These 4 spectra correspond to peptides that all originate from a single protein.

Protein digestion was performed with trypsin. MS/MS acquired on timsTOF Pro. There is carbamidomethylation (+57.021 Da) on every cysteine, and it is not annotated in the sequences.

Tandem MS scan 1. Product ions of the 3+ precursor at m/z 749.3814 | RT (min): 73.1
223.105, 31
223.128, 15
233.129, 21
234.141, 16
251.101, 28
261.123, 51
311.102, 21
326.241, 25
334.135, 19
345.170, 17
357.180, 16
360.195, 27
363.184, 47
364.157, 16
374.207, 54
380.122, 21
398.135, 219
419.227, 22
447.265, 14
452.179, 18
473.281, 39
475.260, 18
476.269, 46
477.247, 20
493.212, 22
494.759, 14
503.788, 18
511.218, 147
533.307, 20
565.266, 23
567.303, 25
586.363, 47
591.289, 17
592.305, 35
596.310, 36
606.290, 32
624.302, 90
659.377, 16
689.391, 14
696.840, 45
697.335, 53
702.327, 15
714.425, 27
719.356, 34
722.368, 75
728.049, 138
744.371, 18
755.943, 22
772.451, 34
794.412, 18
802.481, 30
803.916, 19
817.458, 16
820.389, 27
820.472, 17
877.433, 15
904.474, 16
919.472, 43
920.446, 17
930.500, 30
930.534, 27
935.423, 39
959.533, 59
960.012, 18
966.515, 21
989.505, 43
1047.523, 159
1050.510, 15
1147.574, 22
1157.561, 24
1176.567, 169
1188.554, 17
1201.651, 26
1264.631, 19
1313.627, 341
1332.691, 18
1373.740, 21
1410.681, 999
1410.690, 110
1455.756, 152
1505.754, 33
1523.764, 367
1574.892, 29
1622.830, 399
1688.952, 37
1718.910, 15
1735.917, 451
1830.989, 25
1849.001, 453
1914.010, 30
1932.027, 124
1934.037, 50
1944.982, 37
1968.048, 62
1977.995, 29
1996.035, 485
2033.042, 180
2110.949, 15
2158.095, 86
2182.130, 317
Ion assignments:
* 234.141 = y2 +SK
* 363.184 = y3 +E
* 476.269 = y4 +I
* 591.289 = y5 +D
* 719.356 = y6 +Q
* 919.472 = y8 +SL
* 1047.523 = y10 +GA
* 1176.567 = y11 +E
* 1313.627 = y12 +H
* 1410.690 = y13 +P
* 1523.764 = y14 +L
* 1622.830 = y15 +V
* 1735.917 = y16 +L
* 1849.001 = y17 +L
* 1996.035 = y18 +M[Oxidation]
* 251.101 = b2 +SY
* 398.135 = b3 +M[Oxidation]
* 511.218 = b4 +L
* 624.302 = b5 +L
* 1050.510 = b19²⁺
* 345.170 = y3-H2O
* 702.327 = y6-NH3
* 696.840 = y13-H2O²⁺
* 697.335 = y13-NH3²⁺
* 1505.754 = y14-H2O
* 1830.989 = y17-H2O
* 1932.027 = y18-CH4SO
* 989.505 = y18-H2O²⁺
* 334.135 = b3-CH4SO
* 380.122 = b3-H2O
* 493.212 = b4-H2O
* 606.290 = b5-H2O
* 659.377 = b6-CH4SO
* 772.451 = b7-CH4SO
* 877.433 = b16-NH3²⁺
* 223.105 = a2
* 596.310 = a5
* 728.049 = precursor-CH4SO³⁺
* 311.102 = YM[Oxidation] internal
* 326.241 = LLV internal
* 364.157 = PHE internal
* 374.207 = M[Oxidation]LL internal
Candidate: SYM[Oxidation]LLVLPHEGASLQDIESK, 0.99

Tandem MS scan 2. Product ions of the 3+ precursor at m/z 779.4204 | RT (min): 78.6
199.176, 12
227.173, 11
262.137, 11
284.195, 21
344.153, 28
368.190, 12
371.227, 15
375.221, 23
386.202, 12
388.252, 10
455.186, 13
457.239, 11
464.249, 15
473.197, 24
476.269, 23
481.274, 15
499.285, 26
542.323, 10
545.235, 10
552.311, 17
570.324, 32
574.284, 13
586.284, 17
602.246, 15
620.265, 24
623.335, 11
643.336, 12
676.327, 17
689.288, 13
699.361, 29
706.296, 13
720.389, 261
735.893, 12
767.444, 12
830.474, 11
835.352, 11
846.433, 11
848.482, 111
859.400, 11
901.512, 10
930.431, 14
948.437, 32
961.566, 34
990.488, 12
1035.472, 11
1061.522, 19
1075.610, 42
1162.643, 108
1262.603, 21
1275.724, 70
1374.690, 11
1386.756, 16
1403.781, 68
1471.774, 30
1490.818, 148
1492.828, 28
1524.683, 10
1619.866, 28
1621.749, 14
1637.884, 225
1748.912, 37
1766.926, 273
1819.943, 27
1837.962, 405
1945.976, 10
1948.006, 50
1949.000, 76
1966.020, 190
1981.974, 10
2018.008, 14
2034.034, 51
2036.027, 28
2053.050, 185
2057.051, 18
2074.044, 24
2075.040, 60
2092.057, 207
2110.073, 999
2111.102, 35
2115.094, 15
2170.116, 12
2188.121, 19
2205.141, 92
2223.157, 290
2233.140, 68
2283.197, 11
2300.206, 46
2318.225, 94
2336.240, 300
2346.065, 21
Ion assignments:
* 262.137 = y2 +DK
* 375.221 = y3 +I
* 476.269 = y4 +T
* 623.335 = y5 +F
* 720.389 = y6 +P
* 848.482 = y7 +K
* 961.566 = y8 +I
* 1075.610 = y9 +N
* 1162.643 = y10 +S
* 1275.724 = y11 +L
* 1403.781 = y12 +Q
* 1490.818 = y13 +S
* 1637.884 = y14 +F
* 1766.926 = y15 +E
* 1837.962 = y16 +A
* 1966.020 = y17 +Q
* 2053.050 = y18 +S
* 2110.073 = y19 +G
* 2223.157 = y20 +L
* 227.173 = b2 +LL
* 284.195 = b3 +G
* 371.227 = b4 +S
* 499.285 = b5 +Q
* 570.324 = b6 +A
* 699.361 = b7 +E
* 846.433 = b8 +F
* 1061.522 = b10 +SQ
* 830.474 = y7-H2O
* 1386.756 = y12-NH3
* 1619.866 = y14-H2O
* 1748.912 = y15-H2O
* 1819.943 = y16-H2O
* 1948.006 = y17-H2O
* 1949.000 = y17-NH3
* 2036.027 = y18-NH3
* 2092.057 = y19-H2O
* 2205.141 = y20-H2O
* 481.274 = b5-H2O
* 552.311 = b6-H2O
* 542.323 = a6
* 2336.240 = precursor
* 344.153 = GSQA internal
* 386.202 = LGSQ internal
* 574.284 = PFTID internal
Candidate: LLGSQAEFSQLSNIKPFTIDK, 0.99

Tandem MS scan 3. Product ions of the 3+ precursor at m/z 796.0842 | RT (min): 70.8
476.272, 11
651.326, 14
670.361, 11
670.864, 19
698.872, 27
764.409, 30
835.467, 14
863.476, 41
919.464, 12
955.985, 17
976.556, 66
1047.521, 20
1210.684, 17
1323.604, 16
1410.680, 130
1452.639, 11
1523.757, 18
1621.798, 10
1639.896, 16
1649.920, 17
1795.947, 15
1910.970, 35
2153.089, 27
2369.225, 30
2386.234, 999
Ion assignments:
* 476.272 = y4
* 919.464 = y8
* 1047.521 = y10 +GA
* 1410.680 = y13 +PHE
* 1523.757 = y14 +L
* 651.326 = b5
* 764.409 = b6 +L
* 863.476 = b7 +V
* 976.556 = b8 +L
* 1210.684 = b10 +PH
* 670.361 = b11²⁺ +E
* 698.872 = b12²⁺ +G
* 1795.947 = b16
* 1910.970 = b17 +D
* 955.985 = b17²⁺
* 2153.089 = b19 +IE
* 2386.234 = precursor
Candidate: RSYMLLVLPHEGASLQDIESK, 0.99

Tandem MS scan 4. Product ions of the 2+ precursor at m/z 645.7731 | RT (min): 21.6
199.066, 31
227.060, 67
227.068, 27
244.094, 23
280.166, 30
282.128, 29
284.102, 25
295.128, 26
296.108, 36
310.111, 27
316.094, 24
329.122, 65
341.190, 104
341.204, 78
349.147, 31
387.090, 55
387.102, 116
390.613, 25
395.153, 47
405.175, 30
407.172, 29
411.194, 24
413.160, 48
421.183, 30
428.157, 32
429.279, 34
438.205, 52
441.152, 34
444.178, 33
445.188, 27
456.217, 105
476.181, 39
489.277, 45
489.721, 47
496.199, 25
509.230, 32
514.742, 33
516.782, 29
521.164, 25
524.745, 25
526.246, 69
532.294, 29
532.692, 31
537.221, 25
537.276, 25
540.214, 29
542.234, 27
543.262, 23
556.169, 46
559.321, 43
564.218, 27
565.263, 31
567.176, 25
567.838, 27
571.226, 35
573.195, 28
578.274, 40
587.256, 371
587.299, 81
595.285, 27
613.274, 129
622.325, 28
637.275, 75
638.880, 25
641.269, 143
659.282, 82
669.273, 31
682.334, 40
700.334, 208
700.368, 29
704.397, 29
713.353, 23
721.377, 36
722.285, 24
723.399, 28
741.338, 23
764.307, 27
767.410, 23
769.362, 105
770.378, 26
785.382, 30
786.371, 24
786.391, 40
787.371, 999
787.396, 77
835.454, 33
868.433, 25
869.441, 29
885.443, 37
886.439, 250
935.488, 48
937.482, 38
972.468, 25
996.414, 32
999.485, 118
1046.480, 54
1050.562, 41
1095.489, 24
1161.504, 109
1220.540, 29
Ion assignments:
* 341.190 = y3 +GHK
* 456.217 = y4 +D
* 587.256 = y5 +M
* 700.334 = y6 +L
* 787.371 = y7 +S
* 886.439 = y8 +V
* 1046.480 = y9 +C
* 1161.504 = y10 +D
* 438.205 = y4-H2O
* 682.334 = y6-H2O
* 769.362 = y7-H2O
* 868.433 = y8-H2O
* 227.068 = b2-H2O
* 387.090 = b3-H2O
* 573.195 = b5-H2O
* 310.111 = DGH internal
* 441.152 = MDGH internal
Candidate: EDCVSLMDGHK, 0.99

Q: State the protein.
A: Angiotensinogen (agt, A0A8D0DFR4, Sander lucioperca).

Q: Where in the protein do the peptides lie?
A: EDCVSLMDGHK (151-161), RSYMLLVLPHEGASLQDIESK (317-337), SYMLLVLPHEGASLQDIESK (318-337), LLGSQAEFSQLSNIKPFTIDK (387-407).

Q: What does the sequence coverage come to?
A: 53 of 465 residues covered (11%).